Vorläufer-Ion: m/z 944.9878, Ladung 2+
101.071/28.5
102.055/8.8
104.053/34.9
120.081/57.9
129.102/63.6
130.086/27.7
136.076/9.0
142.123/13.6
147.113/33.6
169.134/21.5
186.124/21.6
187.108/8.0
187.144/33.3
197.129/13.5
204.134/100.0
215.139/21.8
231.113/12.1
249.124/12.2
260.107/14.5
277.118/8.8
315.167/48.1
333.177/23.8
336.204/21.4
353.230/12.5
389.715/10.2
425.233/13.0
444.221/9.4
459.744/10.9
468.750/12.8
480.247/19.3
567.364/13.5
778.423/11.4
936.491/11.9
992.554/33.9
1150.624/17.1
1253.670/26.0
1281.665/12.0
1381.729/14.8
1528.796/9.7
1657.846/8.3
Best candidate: LTPVRPVNDASMQFEGK
Conf.: 99%
Modified residues: none
Chemical formula: C82H133N23O26S
Monoisotopic mass: 1887.9513 Da
Matched intensity: 79%
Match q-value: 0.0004
Source protein: Desmoplakin SH3 domain-containing protein (CLF_110325, G7YKJ4)
Protein's organism: Clonorchis sinensis
Observed mass: 1887.961 Da
Order not fixed by the main ion series: L1-T2, P3-R5, P6-D9, A10-S11
Annotation: 101.071: imm Q, 102.055: imm E, 104.053: imm M, 120.081: imm F, 129.102: y1-H2O, 130.086: y1-NH3, 147.113: y1, 186.124: y2-H2O, 187.108: y2-NH3, 187.144: a2, 197.129: b2-H2O, 204.134: y2, 215.139: b2, 249.124: internal-FE-CO, 260.107: internal-MQ, 277.118: internal-FE, 315.167: y3-H2O, 333.177: y3, 353.230: internal-PVR, 480.247: y4, 567.364: b5, 992.554: b9, 1150.624: b11, 1253.670: a12, 1281.665: b12

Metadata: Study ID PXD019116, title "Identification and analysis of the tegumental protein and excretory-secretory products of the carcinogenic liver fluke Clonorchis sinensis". Organisms in this study: Rattus norvegicus and Clonorchis sinensis. Proteome characterisation of adult Clonorchis sinensis liver flukes, a carcinogenic parasite, to find excretory-secretory products, tegument proteins and outer surface proteins. Three fractions were each analysed once: 6-h culture supernatant, sequentially extracted tegument, and surface-biotinylated proteins purified by streptavidin. The sample: time: adult stage. Proteins were proteolysed with trypsin. Instrument used: LTQ Orbitrap Elite.